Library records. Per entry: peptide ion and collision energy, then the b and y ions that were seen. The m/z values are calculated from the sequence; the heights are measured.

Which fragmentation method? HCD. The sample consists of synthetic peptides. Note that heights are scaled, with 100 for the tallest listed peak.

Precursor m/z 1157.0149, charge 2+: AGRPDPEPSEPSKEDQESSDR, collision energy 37
175.119 15 y1
285.167 11 b3
464.210 4 y4
497.247 100 b5
721.311 18 y6
723.342 8 b7
795.848 4 y14++
836.338 5 y7
1036.469 9 b10
1277.560 10 y11
1590.688 7 y14
1592.719 5 b15
1816.783 25 y16

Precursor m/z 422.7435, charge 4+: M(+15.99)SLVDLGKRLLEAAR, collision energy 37
175.119 23 y1
235.075 6 b2
246.156 6 y2
280.164 1 y5++
317.193 24 y3
338.545 2 y9+++
348.159 3 b3
376.240 10 y10+++
414.582 7 y11+++
414.756 8 y7++
414.913 4 b11+++
446.236 15 y4
447.227 3 b4
447.605 6 y12+++
478.804 11 y8++
507.314 100 y9++
559.320 9 y5
563.856 86 y10++
621.370 93 y11++
621.866 54 b11++
670.904 30 y12++
672.404 14 y6
727.446 1 y13++

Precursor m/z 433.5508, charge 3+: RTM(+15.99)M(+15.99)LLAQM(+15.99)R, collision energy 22
175.119 1 y1
203.099 4 b3++
225.610 1 y3++
258.156 1 b2
261.129 7 y4++
276.617 58 b4++
317.671 5 y5++
322.154 3 y2
333.159 28 b5++
374.213 1 y6++
389.701 7 b6++
405.191 12 b3
425.220 3 b7++
447.730 1 y7++
450.213 20 y3
521.248 100 y8++
521.250 100 y4
552.227 43 b4
562.767 1 b9++
634.334 38 y5
665.311 47 b5
747.418 3 y6
778.395 7 b6
849.432 1 b7
894.454 1 y7

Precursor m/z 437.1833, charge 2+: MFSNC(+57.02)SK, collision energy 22
147.113 5 y1
234.145 4 y2
279.116 23 b2
371.663 5 y6++
394.175 2 y3
508.218 6 y4
595.250 100 y5
742.319 60 y6

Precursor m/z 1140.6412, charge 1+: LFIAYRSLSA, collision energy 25
261.160 23 b2
374.244 17 b3
445.281 21 b4
608.344 17 b5
696.367 15 y6
764.445 100 b6
851.477 30 b7
964.561 23 b8
1051.594 37 b9

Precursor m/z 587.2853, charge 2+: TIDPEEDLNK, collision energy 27
147.113 5 y1
215.139 68 b2
261.156 4 y2
330.166 49 b3
374.180 1 y6++
374.240 5 y3
422.706 36 y7++
480.219 33 y8++
489.267 5 y4
536.761 1 y9++
556.261 2 b5
618.309 7 y5
685.304 1 b6
747.352 5 y6
844.405 82 y7
959.432 100 y8
1072.516 1 y9

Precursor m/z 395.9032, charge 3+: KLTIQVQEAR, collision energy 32
175.119 40 y1
228.663 1 b4++
242.186 17 b2
246.156 78 y2
252.132 2 y4++
292.692 4 b5++
301.666 1 y5++
343.234 23 b3
375.199 71 y3
456.318 50 b4
503.257 100 y4
584.377 17 b5
602.326 48 y5
683.445 4 b6
730.384 3 y6
811.504 1 b7
843.468 1 y7

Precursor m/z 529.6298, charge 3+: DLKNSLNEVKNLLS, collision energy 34
106.050 100 y1
219.134 26 y2
229.118 31 b2
279.648 3 b5++
336.190 3 b6++
357.213 10 b3
393.211 3 b7++
457.733 12 b8++
471.256 17 b4
507.267 2 b9++
558.288 56 b5
571.314 20 b10++
574.356 28 y5
628.336 94 b11++
671.372 67 b6
673.424 16 y6
679.886 8 y12++
684.878 66 b12++
741.420 5 b13++
785.415 20 b7
802.467 8 y7
914.458 13 b8
916.510 10 y8
1013.526 23 b9
1141.621 9 b10

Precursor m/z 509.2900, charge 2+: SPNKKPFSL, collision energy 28
132.102 10 y1
185.092 23 b2
219.134 30 y2
299.135 3 b3
366.202 2 y3
400.227 40 b7++
417.248 31 y7++
427.230 13 b4
443.743 36 b8++
463.255 25 y4
465.774 100 y8++
555.325 16 b5
591.350 24 y5
652.378 2 b6
719.445 22 y6
799.446 19 b7
833.488 30 y7
886.478 4 b8
930.541 2 y8

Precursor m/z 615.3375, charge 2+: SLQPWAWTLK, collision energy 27
147.113 3 y1
201.123 24 b2
260.197 2 y2
329.182 14 b3
361.245 7 y3
402.724 2 y6++
426.235 1 b4
451.250 11 y7++
515.279 2 y8++
547.324 8 y4
618.361 9 y5
683.351 1 b6
804.440 7 y6
869.430 1 b7
901.493 100 y7
970.478 1 b8
1029.552 6 y8
1083.562 1 b9

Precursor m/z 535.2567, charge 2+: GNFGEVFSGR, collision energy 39
172.072 50 b2
175.119 29 y1
232.140 9 y2
319.140 4 b3
319.172 30 y3
466.241 81 y4
565.309 88 y5
694.352 32 y6
751.373 100 y7
898.442 33 y8

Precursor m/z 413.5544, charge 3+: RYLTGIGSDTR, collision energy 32
175.119 9 y1
239.616 3 y4++
267.655 1 b4++
268.127 1 y5++
276.167 95 y2
320.172 11 b2
391.194 15 y3
433.256 11 b3
478.226 8 y4
534.303 8 b4
535.247 81 y5
591.325 100 b5
648.331 4 y6
704.409 5 b6
705.353 5 y7
761.430 2 b7

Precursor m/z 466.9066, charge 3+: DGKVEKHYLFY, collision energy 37
173.056 3 b2
182.081 100 y1
265.134 5 b5++
301.151 4 b3
329.150 11 y2
397.711 5 b7++
400.219 15 b4
479.243 12 b8++
529.262 9 b5
535.785 7 b9++
609.319 2 b10++
657.357 6 b6
794.416 2 b7
957.479 2 b8

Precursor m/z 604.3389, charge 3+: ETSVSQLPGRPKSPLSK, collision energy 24
147.113 3 y1
231.098 14 b2
234.145 2 y2
318.130 4 b3
378.734 1 y7++
417.198 2 b4
485.296 1 y9++
533.822 46 y10++
590.364 19 y11++
654.393 19 y12++
697.909 100 y13++
745.373 2 b7
747.444 16 y14++
756.461 2 y7
790.960 60 y15++
841.483 3 y16++